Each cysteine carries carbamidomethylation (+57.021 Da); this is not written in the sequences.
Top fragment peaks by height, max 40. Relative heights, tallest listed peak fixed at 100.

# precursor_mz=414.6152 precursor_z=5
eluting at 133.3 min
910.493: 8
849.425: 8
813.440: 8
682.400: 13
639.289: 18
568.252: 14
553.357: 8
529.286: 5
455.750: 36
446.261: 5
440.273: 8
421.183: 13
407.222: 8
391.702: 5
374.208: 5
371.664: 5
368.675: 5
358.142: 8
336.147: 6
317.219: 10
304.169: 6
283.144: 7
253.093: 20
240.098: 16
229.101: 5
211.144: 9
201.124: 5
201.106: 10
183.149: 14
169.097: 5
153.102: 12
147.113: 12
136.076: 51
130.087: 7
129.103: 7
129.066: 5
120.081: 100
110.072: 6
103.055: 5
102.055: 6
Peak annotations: 147.113 y1 +K | 440.273 y3 +HR | 553.357 y4 +L | 682.400 y5 +E | 813.440 y6 +M | 407.222 y6 2+ | 910.493 y7 +P | 455.750 y7 2+ | 304.169 y7 3+ | 529.286 y8 2+ +F | 253.093 b2 +DH | 421.183 b4 +PA | 568.252 b5 +F | 639.289 b6 +A | 368.675 b7 2+ +P | 849.425 b8 +L | 129.103 y1-H2O | 130.087 y1-NH3 | 169.097 int(PA) | 183.149 int(PL-CO) | 201.106 int(PM-CO) | 211.144 int(PL) | 229.101 int(PM) | 358.142 int(PME) | 374.208 int(PLY) | 102.055 E immonium | 110.072 H immonium | 120.081 F immonium | 136.076 Y immonium
Best hit: DHPAFAPLYFPMELHRK
Probability correct: 99%
Not ruled out: none
Mods: none | Molecular formula: C98H141N25O23S | Mass error: +2.1 ppm | Cleavages seen: 13 of 16 | Organism: Homo sapiens | Measured neutral mass: 2068.040 Da

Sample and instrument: Species: Homo sapiens. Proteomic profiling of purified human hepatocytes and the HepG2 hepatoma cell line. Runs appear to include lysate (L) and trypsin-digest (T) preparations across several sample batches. Sample details: method: Q Exactive, LC-MS/MS. Digestion protease: trypsin. Peptides were fragmented with HCD.